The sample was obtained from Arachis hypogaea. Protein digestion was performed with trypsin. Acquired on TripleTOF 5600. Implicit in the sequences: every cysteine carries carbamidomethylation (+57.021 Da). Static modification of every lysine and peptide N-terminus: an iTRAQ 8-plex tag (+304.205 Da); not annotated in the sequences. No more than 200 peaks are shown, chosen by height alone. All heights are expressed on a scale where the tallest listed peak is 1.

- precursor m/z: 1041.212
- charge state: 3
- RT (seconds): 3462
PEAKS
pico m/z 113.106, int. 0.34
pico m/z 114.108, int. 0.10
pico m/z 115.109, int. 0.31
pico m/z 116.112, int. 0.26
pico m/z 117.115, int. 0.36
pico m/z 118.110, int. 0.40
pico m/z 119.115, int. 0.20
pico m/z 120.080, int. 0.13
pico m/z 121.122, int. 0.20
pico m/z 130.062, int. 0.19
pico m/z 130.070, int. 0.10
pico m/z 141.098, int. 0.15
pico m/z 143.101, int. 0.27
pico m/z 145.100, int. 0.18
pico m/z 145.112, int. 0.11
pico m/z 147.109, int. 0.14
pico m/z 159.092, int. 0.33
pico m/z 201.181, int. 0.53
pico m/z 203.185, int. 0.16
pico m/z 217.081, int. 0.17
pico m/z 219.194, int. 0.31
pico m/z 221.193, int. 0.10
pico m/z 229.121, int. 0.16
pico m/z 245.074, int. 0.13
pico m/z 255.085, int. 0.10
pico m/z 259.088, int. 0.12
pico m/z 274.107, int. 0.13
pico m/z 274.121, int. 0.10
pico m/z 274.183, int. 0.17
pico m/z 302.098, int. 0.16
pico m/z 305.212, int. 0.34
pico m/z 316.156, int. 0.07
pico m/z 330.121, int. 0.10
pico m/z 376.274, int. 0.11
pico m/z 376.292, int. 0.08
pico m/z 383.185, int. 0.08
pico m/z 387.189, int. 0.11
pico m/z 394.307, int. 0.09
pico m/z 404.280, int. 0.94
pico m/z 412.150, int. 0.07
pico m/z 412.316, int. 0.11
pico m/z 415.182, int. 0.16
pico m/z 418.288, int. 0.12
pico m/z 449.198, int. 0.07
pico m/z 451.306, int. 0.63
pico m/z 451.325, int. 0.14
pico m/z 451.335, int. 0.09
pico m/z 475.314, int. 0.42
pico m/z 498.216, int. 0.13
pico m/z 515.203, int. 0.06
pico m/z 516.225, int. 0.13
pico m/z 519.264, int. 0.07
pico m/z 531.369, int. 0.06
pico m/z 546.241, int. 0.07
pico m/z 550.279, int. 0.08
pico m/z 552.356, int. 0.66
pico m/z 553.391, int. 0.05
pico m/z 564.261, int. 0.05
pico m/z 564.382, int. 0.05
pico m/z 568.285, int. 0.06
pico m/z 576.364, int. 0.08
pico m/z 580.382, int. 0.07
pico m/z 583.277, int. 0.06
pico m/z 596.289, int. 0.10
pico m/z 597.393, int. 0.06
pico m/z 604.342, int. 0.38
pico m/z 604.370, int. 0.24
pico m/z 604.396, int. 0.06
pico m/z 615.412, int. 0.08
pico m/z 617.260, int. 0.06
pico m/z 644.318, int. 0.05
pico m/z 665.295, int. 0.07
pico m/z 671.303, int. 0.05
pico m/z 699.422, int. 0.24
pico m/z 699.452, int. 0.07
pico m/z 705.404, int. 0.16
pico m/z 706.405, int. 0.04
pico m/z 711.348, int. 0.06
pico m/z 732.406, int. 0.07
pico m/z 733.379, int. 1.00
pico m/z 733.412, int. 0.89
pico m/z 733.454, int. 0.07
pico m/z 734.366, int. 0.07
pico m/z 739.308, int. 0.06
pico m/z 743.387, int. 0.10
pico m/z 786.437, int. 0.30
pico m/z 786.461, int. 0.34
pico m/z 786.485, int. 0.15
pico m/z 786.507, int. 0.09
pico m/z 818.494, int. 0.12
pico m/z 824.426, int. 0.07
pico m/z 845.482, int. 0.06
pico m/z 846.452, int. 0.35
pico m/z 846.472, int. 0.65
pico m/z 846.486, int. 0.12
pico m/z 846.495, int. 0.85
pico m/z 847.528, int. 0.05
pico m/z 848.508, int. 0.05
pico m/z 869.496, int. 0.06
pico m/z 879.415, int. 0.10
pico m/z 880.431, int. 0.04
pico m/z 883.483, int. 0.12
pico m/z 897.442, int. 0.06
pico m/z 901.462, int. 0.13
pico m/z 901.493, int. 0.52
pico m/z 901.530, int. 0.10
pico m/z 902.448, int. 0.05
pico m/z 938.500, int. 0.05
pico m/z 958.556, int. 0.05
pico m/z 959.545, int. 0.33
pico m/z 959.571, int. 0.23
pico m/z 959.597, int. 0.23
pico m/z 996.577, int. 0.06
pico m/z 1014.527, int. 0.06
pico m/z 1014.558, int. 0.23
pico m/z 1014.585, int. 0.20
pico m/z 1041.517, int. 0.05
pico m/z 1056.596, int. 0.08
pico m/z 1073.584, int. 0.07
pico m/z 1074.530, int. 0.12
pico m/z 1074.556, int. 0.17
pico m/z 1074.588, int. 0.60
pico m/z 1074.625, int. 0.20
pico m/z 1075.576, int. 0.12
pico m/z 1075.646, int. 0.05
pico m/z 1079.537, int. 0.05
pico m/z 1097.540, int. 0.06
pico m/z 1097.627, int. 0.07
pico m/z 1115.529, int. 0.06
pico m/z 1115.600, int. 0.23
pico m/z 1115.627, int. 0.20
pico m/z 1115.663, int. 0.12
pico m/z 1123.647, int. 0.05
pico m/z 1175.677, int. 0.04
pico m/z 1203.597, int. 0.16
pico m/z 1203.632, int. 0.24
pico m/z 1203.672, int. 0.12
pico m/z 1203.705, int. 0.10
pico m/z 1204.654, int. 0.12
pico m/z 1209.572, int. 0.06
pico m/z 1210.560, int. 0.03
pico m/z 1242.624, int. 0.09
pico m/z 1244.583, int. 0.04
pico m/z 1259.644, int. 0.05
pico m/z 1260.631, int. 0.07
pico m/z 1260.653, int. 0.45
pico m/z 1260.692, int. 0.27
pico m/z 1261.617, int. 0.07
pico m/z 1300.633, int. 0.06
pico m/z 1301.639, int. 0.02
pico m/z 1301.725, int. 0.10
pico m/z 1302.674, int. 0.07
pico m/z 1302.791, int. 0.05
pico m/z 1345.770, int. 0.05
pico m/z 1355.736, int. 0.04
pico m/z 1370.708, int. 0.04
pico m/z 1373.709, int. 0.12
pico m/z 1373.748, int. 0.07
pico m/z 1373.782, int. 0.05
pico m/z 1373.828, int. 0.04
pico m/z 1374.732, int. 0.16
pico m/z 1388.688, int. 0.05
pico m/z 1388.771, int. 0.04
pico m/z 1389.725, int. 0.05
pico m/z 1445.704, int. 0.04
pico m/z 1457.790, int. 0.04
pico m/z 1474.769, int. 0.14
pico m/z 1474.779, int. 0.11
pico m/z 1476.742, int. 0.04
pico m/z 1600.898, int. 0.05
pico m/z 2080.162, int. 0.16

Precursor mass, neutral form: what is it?
The value is 3120.614 Da, the product of (m/z − 1.00728) and 3.

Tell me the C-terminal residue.
The residue is lysine (K).

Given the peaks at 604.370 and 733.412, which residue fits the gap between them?
Measured gap 129.042 versus residue mass 129.043: a match to glutamate (E).

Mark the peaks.
404.280 [b1] | 733.412 [b4] | 552.356 [y2] | 1074.588 [b7] | 901.493 [y5] | 1260.653 [b9] | 475.314 [b2] | 118.110 [tag reporter] | 117.115 [tag reporter] | 305.212 [cleaved tag] | 113.106 [tag reporter] | 786.461 [y4] | 159.092 [imm. W] | 115.109 [tag reporter] | 116.112 [tag reporter] | 699.422 [y3] | 604.370 [b3] | 1203.632 [b8] | 959.571 [b6] | 1115.627 [y7] | 1014.585 [y6] | 119.115 [tag reporter] | 121.122 [tag reporter] | 302.098 [int. DEG] | 415.182 [int. LDEG] | 705.404 [a4] | 451.325 [y1] | 818.494 [a5] | 883.483 [y5-H2O] | 846.486 [b5] | 387.189 [int. GLTD] | 1474.779 [b11] | 114.108 [tag reporter] | 1301.725 [y8] | 1056.596 [b7-H2O] | 576.364 [a3] | 376.292 [a1] | 1373.748 [b10] | 824.426 [y12^2+] | 1097.627 [y7-H2O] | 996.577 [y6-H2O] | 1259.644 [y20^2+] | 706.405 [a4 iso1] | 1370.708 [y9-H2O] | 1355.736 [b10-H2O]

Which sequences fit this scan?
VAEEILDEGLTDGSSWTLDSFTK
Confidence: very high, 99%

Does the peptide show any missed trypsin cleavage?
Missed cleavages: none.

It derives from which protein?
Amidohydrolase-related domain-containing protein (Ahy_A02g005534, A0A445E738), residues 131 to 153.

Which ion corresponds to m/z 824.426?
At m/z 824.426: y12^2+, corresponding to the last 12 residues (DGSSWTLDSFTK), charge 2+.